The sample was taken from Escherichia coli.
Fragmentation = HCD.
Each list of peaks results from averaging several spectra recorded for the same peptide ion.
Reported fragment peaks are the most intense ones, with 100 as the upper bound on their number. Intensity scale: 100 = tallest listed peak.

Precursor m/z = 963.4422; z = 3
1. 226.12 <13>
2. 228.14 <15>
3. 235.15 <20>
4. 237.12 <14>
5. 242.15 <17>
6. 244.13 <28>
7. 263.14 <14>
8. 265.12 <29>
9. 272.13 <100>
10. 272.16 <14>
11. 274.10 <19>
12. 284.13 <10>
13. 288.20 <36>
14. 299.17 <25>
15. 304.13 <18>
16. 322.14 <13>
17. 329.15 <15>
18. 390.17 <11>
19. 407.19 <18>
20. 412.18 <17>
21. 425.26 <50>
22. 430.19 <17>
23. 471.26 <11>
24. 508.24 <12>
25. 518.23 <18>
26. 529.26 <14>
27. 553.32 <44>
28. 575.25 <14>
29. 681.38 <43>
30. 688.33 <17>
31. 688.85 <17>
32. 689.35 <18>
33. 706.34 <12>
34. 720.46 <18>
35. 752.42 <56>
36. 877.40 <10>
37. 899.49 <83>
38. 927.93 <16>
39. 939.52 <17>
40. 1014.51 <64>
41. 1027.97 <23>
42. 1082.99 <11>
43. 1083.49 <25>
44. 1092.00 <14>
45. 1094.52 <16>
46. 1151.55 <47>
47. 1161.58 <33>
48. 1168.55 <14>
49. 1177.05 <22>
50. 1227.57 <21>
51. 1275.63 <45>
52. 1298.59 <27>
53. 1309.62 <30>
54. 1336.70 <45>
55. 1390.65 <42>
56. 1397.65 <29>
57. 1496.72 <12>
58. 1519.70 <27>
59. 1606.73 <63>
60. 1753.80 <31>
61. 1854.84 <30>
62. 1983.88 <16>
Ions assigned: 288.20 [y2], 425.26 [y3], 553.32 [y4], 681.38 [y5], 752.42 [y6], 899.49 [y7], 1014.51 [y8], 1161.58 [y9], 1275.63 [y10], 1390.65 [y11], 1519.70 [y12], 1606.73 [y13], 1753.80 [y14], 877.40 [y14(2+)], 1854.84 [y15], 927.93 [y15(2+)], 1983.88 [y16], 1027.97 [y17(2+)], 1092.00 [y18(2+)], 1177.05 [y20(2+)], 1227.57 [y21(2+)], 272.13 [b3], 706.34 [b7], 1082.99 [y18-H2O(2+)], 1083.49 [y18-NH3(2+)], 1168.55 [y20-NH3(2+)], 518.23 [b5-H2O], 575.25 [b6-H2O], 688.33 [b7-H2O], 244.13 [a3], 235.15 [int. VY-CO], 237.12 [int. YT-CO], 242.15 [int. LQ], 263.14 [int. VY], 265.12 [int. YT], 272.16 [int. TGL], 299.17 [int. GLQ], 304.13 [int. YTG-H2O], 322.14 [int. YTG], 329.15 [int. QAE], 430.19 [int. QAET]
Best match: GDVYTGLQAETFSEDNFDFAQQHLR
Confidence: 99%
Other contenders: none
Modified residues: none
Cleavages seen: 20 of 24
Residues whose order the peaks leave open: G1-V3, G6-L7, L24-R25